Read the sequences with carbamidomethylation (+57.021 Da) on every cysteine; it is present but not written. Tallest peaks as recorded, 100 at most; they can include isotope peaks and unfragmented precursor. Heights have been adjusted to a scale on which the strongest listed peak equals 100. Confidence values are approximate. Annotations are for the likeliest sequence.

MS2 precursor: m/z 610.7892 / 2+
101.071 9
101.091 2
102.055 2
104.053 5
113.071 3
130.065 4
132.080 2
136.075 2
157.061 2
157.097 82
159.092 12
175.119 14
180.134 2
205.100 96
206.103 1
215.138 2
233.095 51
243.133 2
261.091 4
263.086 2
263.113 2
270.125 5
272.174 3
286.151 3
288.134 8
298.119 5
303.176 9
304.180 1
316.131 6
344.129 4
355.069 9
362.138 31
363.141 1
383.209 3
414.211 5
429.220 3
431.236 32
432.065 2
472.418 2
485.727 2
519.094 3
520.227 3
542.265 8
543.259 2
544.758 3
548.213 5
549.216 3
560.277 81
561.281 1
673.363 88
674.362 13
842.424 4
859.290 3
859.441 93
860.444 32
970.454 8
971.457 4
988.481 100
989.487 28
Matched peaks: 101.071 -> imm. Q, 102.055 -> imm. E, 104.053 -> imm. M, 159.092 -> imm. W, 175.119 -> y1, 205.100 -> a2, 206.103 -> a2 13C, 215.138 -> int(IE-28), 233.095 -> b2, 243.133 -> int(IE), 261.091 -> int(ME), 286.151 -> y2-17, 288.134 -> int(EW-28), 298.119 -> int(EW-18), 303.176 -> y2, 304.180 -> y2 13C, 316.131 -> int(EW), 344.129 -> b3-18, 362.138 -> b3, 363.141 -> b3 13C, 414.211 -> y3-17, 431.236 -> y3, 542.265 -> y4-18, 548.213 -> b4, 549.216 -> b4 13C, 560.277 -> y4, 561.281 -> y4 13C, 673.363 -> y5, 674.362 -> y5 13C, 859.441 -> y6, 860.444 -> y6 13C, 988.481 -> y7, 989.487 -> y7 13C
Candidate sequences:
  TMEWIEQQR: 99%
Theoretical neutral mass: 1219.5656 Da; Precursor mass error: -1.4 ppm; Explained intensity: 82%; Backbone bonds with an ion: 7 of 8; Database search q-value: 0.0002; Protein: Cytosol aminopeptidase (S-Lap4, Q95R35); Residues: 237-245; Observed mass: 1219.564 Da

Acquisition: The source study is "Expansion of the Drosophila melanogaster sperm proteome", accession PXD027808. The sample originates from Drosophila melanogaster. Sample details: strain: w1118; material: sperm from seminal vesicles; time: 7 days old; medium: cornmeal medium. The digestion used trypsin. Data acquired on Q Exactive.